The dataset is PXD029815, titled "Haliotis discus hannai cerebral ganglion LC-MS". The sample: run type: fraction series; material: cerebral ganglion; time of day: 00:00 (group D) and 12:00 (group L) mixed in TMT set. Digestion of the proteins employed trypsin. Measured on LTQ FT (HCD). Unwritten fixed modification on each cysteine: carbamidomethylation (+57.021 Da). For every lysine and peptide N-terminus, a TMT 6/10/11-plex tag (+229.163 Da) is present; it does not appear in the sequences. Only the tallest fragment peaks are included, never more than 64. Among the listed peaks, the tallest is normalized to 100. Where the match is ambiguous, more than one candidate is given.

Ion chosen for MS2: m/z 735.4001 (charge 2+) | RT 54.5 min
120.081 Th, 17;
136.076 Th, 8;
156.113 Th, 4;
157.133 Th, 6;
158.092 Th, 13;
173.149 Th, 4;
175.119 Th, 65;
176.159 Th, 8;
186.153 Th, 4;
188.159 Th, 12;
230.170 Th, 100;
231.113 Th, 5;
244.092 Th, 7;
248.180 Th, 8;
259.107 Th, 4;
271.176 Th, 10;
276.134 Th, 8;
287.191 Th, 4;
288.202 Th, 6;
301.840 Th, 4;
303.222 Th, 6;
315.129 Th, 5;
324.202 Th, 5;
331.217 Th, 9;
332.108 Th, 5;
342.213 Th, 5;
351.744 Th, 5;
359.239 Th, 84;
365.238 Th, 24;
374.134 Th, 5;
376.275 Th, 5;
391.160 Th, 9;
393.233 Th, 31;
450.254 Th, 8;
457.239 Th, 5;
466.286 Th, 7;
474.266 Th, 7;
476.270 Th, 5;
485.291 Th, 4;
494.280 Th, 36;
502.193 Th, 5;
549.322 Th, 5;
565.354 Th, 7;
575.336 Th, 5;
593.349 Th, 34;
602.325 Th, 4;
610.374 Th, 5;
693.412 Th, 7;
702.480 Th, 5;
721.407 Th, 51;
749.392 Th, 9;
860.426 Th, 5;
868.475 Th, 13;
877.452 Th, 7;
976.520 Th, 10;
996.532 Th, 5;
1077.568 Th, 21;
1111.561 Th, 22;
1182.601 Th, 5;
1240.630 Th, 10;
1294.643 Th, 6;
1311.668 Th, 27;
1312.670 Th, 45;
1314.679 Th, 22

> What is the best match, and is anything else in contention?
YTVQFQDALR [0.99]

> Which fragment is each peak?
- 120.081: imm. F
- 136.076: imm. Y
- 158.092: y1-NH3
- 175.119: y1
- 230.170: whole tag
- 244.092: int(QD)
- 271.176: y2-NH3
- 276.134: int(QF)
- 288.202: y2
- 315.129: int(QDA)
- 342.213: y3-NH3
- 359.239: y3
- 365.238: a1
- 391.160: int(FQD)
- 393.233: b1
- 457.239: y4-NH3
- 466.286: a2
- 474.266: y4
- 476.270: b2-H2O
- 494.280: b2
- 565.354: a3
- 575.336: b3-H2O
- 593.349: b3
- 602.325: y5
- 693.412: a4
- 721.407: b4
- 749.392: y6
- 860.426: y7-NH3
- 868.475: b5
- 877.452: y7
- 976.520: y8
- 996.532: b6
- 1077.568: y9
- 1111.561: b7
- 1182.601: b8

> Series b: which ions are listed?
b1, b2, b3, b4, b5, b6, b7 and b8.